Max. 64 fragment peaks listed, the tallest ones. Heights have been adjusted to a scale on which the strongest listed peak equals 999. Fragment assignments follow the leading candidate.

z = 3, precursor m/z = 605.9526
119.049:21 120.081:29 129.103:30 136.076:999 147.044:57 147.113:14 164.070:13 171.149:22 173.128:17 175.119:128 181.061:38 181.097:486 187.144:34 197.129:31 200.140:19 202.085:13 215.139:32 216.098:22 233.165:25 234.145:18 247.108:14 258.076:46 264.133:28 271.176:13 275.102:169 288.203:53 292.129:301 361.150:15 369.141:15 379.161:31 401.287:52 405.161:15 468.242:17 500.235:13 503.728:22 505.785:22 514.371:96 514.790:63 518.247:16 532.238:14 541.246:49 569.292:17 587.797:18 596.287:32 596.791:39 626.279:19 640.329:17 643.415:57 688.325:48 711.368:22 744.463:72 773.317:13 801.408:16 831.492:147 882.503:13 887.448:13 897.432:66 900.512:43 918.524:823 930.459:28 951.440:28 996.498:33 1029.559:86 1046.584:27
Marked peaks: 136.076: Imm-Y, 688.325: b6+, 129.103: y1-H2O+, 930.459: b8+, 951.440: y8-CH4SO+, 626.279: y5+, 234.145: y2+, 801.408: b7+, 147.113: y1+, 773.317: y6+
Interpretation: SSLREDIELM(ox)DYNSK
Confidence in the match: very high
Chemical formula: C75H122N20O30S | Calculated mass: 1814.8356 Da | Precursor mass error: +0.2 ppm | Intensity explained: 25% | Source protein: Chaperone DnaK (H312_03534, A0A059EWH9) | Location: 100-114

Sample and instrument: This sample is of Anncaliia algerae origin. The sample: material: purified polar tubes from germinated spores; extract: 2.5% SDS extract. Protease used: trypsin. Tandem mass spectra were obtained on Q Exactive HF by means of HCD fragmentation.